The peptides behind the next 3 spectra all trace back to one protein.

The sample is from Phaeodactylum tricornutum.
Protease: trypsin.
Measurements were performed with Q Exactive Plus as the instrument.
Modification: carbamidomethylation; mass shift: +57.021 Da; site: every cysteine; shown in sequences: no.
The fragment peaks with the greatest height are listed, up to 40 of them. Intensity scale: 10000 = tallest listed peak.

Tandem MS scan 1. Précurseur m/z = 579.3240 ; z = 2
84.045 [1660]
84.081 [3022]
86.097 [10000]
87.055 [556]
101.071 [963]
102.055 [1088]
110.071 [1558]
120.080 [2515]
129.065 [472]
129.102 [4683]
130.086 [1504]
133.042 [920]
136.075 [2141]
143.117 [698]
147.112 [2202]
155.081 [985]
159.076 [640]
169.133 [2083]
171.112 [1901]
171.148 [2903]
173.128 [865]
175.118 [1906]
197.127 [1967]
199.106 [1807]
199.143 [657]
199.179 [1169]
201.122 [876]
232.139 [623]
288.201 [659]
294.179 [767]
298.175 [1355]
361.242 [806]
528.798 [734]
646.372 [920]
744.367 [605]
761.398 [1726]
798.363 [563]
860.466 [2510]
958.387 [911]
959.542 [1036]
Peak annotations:
* 147.112 = y1
* 361.242 = y3
* 646.372 = y6
* 761.398 = y7
* 860.466 = y8
* 959.542 = y9
* 528.798 = y10++
* 199.106 = b2
* 298.175 = b3
* 129.102 = y1-H2O
* 130.086 = y1-NH3
* 744.367 = y7-NH3
* 171.112 = a2
* 169.133 = int PV-CO
* 171.148 = int VV-CO
* 173.128 = int VT-CO
* 197.127 = int PV
* 199.143 = int VV
* 201.122 = int VT
* 84.045 = Imm-E-H2O
* 84.081 = Imm-K-NH3
* 86.097 = Imm-L/I
* 102.055 = Imm-E
Top candidate: TPVVDGEVTIK
Conf.: near certain
Other possibilities: none

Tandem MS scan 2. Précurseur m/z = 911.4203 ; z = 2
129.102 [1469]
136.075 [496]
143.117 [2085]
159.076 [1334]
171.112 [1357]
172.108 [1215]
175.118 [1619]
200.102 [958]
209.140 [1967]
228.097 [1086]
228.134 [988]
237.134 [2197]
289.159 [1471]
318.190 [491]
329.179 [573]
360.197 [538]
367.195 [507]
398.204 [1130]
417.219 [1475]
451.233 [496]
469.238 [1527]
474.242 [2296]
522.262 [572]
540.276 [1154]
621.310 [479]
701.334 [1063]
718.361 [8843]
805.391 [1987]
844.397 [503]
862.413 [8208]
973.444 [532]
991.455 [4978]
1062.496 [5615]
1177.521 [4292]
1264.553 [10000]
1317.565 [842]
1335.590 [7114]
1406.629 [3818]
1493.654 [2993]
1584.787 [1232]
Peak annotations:
* 175.118 = y1
* 289.159 = y3
* 360.197 = y4
* 417.219 = y5
* 474.242 = y6
* 621.310 = y7
* 718.361 = y8
* 805.391 = y9
* 862.413 = y10
* 991.455 = y11
* 1062.496 = y12
* 1177.521 = y13
* 1264.553 = y14
* 1335.590 = y15
* 1406.629 = y16
* 1493.654 = y17
* 171.112 = b2
* 228.134 = b3
* 329.179 = b4
* 701.334 = y8-NH3
* 844.397 = y10-H2O
* 973.444 = y11-H2O
* 1317.565 = y15-H2O
* 398.204 = b5-H2O
* 469.238 = b6-H2O
* 540.276 = b7-H2O
* 143.117 = a2
* 159.076 = int GT
Top candidate: GLGTSAASDAEGSPFGGAGGR
Conf.: near certain
Other possibilities: none

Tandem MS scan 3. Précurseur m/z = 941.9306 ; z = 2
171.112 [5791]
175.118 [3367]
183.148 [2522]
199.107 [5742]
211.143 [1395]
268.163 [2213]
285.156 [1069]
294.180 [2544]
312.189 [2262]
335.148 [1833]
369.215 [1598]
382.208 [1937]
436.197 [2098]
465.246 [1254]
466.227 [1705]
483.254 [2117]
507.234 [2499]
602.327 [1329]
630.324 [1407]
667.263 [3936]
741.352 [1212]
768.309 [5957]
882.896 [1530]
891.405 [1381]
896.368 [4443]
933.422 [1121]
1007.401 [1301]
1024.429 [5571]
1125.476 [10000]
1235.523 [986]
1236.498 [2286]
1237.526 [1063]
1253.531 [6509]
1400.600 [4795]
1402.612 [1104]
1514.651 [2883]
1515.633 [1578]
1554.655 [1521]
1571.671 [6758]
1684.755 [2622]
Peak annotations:
* 175.118 = y1
* 335.148 = y2
* 436.197 = y3
* 507.234 = y4
* 667.263 = y5
* 768.309 = y6
* 896.368 = y7
* 1024.429 = y8
* 1125.476 = y9
* 1253.531 = y10
* 1400.600 = y11
* 1514.651 = y12
* 1571.671 = y13
* 1684.755 = y14
* 891.405 = y15++
* 199.107 = b2
* 312.189 = b3
* 369.215 = b4
* 483.254 = b5
* 630.324 = b6
* 1007.401 = y8-NH3
* 1235.523 = y10-H2O
* 1236.498 = y10-NH3
* 1554.655 = y13-NH3
* 882.896 = y15-NH3++
* 294.180 = b3-H2O
* 465.246 = b5-H2O
* 466.227 = b5-NH3
* 741.352 = b7-NH3
* 171.112 = a2
* 602.327 = a6
* 933.422 = parent-NH3++
* 183.148 = int PL-CO
* 211.143 = int PL
* 268.163 = int PLG
* 285.156 = int LGN
* 382.208 = int PLGN
Top candidate: TPLGNFQTQQTCATCR
Conf.: near certain
Other possibilities: none

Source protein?
Molecular chaperone DnaJ (PTTT1_LOCUS7424, A0A8J9S3G5).

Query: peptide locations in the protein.
GLGTSAASDAEGSPFGGAGGR (139-159), TPLGNFQTQQTCATCR (256-271), TPVVDGEVTIK (366-376).

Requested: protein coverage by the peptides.
48 out of 447 residues (11%).